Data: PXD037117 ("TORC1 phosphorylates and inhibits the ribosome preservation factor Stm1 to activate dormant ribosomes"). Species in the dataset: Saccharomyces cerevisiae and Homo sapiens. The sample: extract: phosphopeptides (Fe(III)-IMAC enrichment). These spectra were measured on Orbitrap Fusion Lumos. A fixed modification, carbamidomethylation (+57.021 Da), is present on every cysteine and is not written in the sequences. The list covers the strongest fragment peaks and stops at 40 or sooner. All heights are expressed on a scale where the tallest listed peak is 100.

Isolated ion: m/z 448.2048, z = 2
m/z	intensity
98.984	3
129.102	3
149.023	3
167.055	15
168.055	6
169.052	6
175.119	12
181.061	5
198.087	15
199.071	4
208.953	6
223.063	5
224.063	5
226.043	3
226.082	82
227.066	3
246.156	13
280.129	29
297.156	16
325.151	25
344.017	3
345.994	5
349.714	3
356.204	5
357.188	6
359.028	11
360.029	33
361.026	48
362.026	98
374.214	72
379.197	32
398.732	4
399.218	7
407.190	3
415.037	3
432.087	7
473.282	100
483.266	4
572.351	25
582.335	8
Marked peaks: y4 473.282; b2-H3PO4 226.082; y3 374.214; b3-H3PO4 325.151; y5 572.351; y2 246.156; y1 175.119; p-H3PO4++ 399.218; y3-NH3 357.188; y3-H2O 356.204
Putative IDs: {"(ac)-S(ph)NVVQAR": 0.99}
Modifications: acetylation on the N-terminus and phosphorylation on S1
Formula: C33H59N12O15P
Monoisotopic mass: 894.3960 Da
Bonds covered: 5 of 6
Neutral mass: 894.395 Da
Order taken from the database: S1-N2